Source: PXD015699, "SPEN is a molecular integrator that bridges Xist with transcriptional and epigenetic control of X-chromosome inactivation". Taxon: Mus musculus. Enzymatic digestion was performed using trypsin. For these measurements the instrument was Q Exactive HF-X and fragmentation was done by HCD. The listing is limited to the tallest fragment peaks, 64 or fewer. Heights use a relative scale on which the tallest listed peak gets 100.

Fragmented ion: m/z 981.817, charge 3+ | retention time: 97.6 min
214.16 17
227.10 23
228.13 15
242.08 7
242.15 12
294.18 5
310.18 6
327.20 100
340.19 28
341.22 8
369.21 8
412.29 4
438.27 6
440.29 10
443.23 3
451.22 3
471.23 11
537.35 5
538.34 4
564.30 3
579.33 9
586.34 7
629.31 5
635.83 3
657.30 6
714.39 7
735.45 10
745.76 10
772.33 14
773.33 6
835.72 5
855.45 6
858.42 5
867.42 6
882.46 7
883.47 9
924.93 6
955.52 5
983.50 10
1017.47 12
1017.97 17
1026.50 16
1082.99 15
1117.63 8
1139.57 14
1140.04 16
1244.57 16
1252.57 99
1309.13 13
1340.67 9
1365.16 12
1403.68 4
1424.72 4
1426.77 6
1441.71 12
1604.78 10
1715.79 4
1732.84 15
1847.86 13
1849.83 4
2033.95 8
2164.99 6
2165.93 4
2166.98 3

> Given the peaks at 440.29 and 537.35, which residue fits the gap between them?
Observed difference: 97.06. Matching residue: proline (P). Residue mass: 97.05.

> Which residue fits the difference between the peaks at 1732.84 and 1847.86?
Gap 115.02: aspartate (D), residue mass 115.03.

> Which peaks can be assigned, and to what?
y2	294.18
y4	579.33
y6	855.45
y8	1026.50
y9	1139.57
y11	1340.67
y12	1441.71
y13	1604.78
y14	1732.84
y15	1847.86
y16	2033.95
y16^2	1017.47
y17	2164.99
y17^2	1082.99
y20^2	1252.57
y21^2	1309.13
b3	327.20
b4	440.29
b5	537.35
y14-NH3	1715.79
b3-NH3	310.18
a4	412.29
int QL-CO	214.16
int PE	227.10
int VQ	228.13
int QL	242.15
int LPE	340.19
int VQLP	438.27
int PEIM	471.23
int PEIMW	657.30
int PEIMWD	772.33
y16^2 M+1	1017.97

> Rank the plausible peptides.
- VVQLPEIMWDQYTNSLGNFEREFK [very high, 98%]

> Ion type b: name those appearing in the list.
b3, b4 and b5.

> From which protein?
ZZ-type zinc finger-containing protein 3 (Zzz3, Q6KAQ7), residues 566 to 589.